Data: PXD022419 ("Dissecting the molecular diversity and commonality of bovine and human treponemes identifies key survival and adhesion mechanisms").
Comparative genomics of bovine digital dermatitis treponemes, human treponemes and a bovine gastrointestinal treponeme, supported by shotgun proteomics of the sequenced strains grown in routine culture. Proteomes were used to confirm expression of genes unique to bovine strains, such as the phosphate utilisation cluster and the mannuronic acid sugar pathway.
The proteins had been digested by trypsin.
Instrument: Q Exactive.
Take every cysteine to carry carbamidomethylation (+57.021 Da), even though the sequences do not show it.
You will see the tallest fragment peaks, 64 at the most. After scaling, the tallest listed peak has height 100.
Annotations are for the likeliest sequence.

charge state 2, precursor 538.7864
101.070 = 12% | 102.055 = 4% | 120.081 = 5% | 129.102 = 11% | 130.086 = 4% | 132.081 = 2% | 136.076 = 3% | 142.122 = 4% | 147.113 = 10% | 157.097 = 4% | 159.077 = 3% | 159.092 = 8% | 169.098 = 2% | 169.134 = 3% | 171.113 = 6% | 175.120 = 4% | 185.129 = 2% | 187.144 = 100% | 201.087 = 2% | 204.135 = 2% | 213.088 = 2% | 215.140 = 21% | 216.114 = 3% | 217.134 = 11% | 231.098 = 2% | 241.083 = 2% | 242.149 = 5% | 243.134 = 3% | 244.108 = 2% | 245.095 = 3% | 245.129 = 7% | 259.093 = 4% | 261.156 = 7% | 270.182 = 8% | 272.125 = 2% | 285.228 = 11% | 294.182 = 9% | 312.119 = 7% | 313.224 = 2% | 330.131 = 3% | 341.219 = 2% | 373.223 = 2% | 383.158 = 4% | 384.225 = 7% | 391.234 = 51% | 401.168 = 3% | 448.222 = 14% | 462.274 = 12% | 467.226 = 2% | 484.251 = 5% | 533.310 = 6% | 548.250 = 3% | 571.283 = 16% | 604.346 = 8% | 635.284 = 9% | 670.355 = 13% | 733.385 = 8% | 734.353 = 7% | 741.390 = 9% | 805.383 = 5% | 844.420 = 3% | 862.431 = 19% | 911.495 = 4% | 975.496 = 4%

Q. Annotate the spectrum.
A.
* 147.113 = y1
* 294.182 = y2
* 391.234 = y3
* 462.274 = y4
* 533.310 = y5
* 604.346 = y6
* 733.385 = y7
* 862.431 = y8
* 215.140 = b2
* 129.102 = y1-H2O
* 130.086 = y1-NH3
* 373.223 = y3-H2O
* 844.420 = y8-H2O
* 187.144 = a2
* 169.098 = internal AP
* 201.087 = internal EA
* 217.134 = internal PF-CO
* 231.098 = internal EE-CO
* 241.083 = internal EE-H2O
* 243.134 = internal LE
* 245.129 = internal PF
* 259.093 = internal EE
* 272.125 = internal EAA
* 312.119 = internal EEA-H2O
* 330.131 = internal EEA
* 401.168 = internal EEAA
* 102.055 = Imm-E
* 120.081 = Imm-F

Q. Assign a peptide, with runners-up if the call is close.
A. TLEEAAAPFK [high]

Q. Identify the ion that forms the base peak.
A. Identity of m/z 187.144: a2 - the first 2 residues (TL), charge 1+, minus CO.

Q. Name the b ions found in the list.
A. b2.